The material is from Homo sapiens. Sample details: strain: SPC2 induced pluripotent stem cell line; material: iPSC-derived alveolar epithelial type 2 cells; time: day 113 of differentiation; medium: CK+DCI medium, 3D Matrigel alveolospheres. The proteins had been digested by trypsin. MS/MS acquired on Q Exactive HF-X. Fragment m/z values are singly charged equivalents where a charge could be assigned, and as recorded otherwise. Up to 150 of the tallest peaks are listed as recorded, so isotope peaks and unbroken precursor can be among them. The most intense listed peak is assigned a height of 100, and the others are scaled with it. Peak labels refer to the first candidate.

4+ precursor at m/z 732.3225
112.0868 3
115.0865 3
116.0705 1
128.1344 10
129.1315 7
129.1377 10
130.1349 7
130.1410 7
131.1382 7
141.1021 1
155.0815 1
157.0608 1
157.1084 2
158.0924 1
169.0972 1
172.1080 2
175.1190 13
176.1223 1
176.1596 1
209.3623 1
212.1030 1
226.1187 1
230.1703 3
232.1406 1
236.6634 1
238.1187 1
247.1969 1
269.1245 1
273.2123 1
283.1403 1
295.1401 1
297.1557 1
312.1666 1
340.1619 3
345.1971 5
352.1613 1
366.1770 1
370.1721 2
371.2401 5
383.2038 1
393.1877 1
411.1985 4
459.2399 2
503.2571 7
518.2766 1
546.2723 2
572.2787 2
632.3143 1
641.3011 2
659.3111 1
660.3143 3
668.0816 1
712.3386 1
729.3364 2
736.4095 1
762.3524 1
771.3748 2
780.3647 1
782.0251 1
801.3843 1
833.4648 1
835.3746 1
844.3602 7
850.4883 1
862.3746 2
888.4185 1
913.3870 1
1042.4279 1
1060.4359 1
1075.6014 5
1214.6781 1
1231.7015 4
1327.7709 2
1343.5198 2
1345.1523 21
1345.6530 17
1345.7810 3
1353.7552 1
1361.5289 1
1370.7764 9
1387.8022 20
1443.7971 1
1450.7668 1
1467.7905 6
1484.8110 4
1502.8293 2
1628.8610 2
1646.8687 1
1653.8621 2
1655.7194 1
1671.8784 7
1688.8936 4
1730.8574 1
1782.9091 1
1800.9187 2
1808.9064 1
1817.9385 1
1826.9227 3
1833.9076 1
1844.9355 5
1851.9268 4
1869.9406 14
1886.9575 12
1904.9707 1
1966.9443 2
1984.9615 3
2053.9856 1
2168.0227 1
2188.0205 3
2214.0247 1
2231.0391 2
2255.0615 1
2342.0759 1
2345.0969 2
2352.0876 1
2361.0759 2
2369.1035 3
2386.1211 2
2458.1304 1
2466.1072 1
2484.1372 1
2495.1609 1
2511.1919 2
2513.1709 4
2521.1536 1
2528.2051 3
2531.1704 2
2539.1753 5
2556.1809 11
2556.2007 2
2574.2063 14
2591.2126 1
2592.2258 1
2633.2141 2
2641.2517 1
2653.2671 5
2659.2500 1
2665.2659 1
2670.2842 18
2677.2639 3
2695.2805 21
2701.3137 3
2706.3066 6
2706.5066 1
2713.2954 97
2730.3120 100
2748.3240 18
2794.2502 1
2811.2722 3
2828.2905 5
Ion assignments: 175.1190 [y1], 371.2401 [y3], 850.4883 [y7], 1075.6014 [y10], 1231.7015 [y11], 1387.8022 [y12], 1502.8293 [y13], 1688.8936 [y15], 1817.9385 [y16], 345.1971 [b1], 459.2399 [b2], 546.2723 [b3], 660.3143 [b4], 157.1084 [y1-H2O], 158.0924 [y1-NH3], 736.4095 [y6-NH3], 833.4648 [y7-NH3], 1214.6781 [y11-NH3], 1370.7764 [y12-NH3], 1484.8110 [y13-H2O], 1671.8784 [y15-NH3], 1800.9187 [y16-NH3], 1886.9575 [y17-H3PO4], 729.3364 [b5-H3PO4], 844.3602 [b6-H3PO4], 518.2766 [a3], 226.1187 [PAG internal], 383.2038 [PRE internal], 112.0868 [immonium R-NH3], 230.1703 [intact tag], 128.1344 [reporter ion], 129.1315 [reporter ion], 129.1377 [reporter ion], 130.1349 [reporter ion], 130.1410 [reporter ion], 131.1382 [reporter ion], 176.1223 [y1 isotope]
Best hit: (tmt)-DNSNS(ph)DS(ph)EGEDRRPAGPPREPVR
Confidence: near certain
Modified residues: a TMT 6/10/11-plex tag on the N-terminus, phosphorylation on S5 and phosphorylation on S7; Molecular formula: C108[13C]4H183N38[15N]O49P2; Precursor mass error: +0.1 ppm; Bond coverage: 13 of 22; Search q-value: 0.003; Protein: NFATC2-interacting protein (NFATC2IP, Q8NCF5); Location: 86-108; Measured neutral mass: 2925.261 Da; Residues whose order the peaks leave open: S5-S7, G9-E10, P14-G16, P17-E20, P21-V22